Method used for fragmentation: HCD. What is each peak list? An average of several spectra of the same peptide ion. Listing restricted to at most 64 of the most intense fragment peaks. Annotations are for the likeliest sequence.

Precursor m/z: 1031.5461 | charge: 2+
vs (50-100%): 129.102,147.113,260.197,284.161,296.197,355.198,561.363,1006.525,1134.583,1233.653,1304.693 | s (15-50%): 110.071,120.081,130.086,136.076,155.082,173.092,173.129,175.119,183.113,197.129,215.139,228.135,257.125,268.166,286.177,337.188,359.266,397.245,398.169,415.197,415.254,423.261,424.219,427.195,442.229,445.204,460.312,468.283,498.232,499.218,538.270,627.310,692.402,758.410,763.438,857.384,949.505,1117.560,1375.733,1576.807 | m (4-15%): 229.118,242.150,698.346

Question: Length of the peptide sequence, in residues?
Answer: A total of 21 residues.

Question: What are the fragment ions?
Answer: 129.102 y1-H2O | 130.086 y1-NH3 | 147.113 y1 | 155.082 TA-H2O internal | 173.092 TA internal | 173.129 a2 | 183.113 b2-H2O | 197.129 IT-H2O internal | 215.139 IT internal | 228.135 VQ internal | 242.150 AAV internal | 257.125 NAA internal | 260.197 y2 | 268.166 ITA-H2O internal | 286.177 ITA internal | 296.197 b3-H2O | 359.266 y3 | 397.245 b4-H2O | 415.254 b4 | 460.312 y4 | 468.283 b5-H2O | 561.363 y5 | 692.402 y6 | 758.410 b8 | 763.438 y7 | 949.505 y9 | 1006.525 y10 | 1117.560 y11-NH3 | 1134.583 y11 | 1233.653 y12 | 1304.693 y13 | 1375.733 y14 | 1576.807 y16

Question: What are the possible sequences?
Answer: LSITASNAAVQGGEAMTTVIK (near certain, 99%)

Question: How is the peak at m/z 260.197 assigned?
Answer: The peak at m/z 260.197 is the ion y2, which here means the last 2 residues (IK), charge 1+.

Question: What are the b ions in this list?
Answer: b4 and b8.